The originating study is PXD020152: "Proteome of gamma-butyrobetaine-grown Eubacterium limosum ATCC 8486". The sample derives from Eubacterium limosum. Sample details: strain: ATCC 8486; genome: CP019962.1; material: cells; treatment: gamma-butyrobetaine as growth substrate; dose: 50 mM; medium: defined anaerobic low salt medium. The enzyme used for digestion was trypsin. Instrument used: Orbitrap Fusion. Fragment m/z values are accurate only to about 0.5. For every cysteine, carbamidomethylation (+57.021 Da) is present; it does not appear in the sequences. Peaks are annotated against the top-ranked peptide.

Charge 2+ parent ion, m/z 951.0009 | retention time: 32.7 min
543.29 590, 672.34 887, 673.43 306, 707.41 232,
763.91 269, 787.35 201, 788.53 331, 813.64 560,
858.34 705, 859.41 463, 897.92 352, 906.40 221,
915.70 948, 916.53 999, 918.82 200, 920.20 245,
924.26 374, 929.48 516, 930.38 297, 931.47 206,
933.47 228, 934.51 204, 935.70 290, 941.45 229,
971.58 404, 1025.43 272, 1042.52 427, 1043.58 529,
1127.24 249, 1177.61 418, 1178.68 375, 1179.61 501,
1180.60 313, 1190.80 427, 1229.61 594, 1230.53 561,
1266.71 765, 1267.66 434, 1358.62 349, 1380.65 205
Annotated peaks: 543.29 = y5; 672.34 = y6 +E; 787.35 = y7 +D; 858.34 = y8 +A; 971.58 = y9 +L; 1042.52 = y10 +A; 1179.61 = y11 +H; 1266.71 = y12 +S; 763.91 = y14^2 +FL; 813.64 = y15^2 +V; 1043.58 = b9; 1229.61 = b11 +AD; 1358.62 = b12 +E; 1025.43 = y10-17 or b9-18; 673.43 = y6+i; 1180.60 = y11+i; 1230.53 = b11+i; 1267.66 = y12+i
Assignment: FQVFLSHALADEPLASR
Match confidence: high
Elemental formula: C87H133N23O25 | Theoretical neutral mass: 1899.9843 Da | Precursor error: +1.6 ppm | Intensity explained: 52% | Cleavages seen: 10 of 16 | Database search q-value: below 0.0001 | Protein: Toll/interleukin-1 receptor domain-containing protein (B2M23_09290, A0AAC9W2I4) | Residues: 64-80 | Protein's organism: Eubacterium limosum | Neutral mass: 1899.987 Da | Order taken from the database: F1-Q2, F4-L5, P13-R17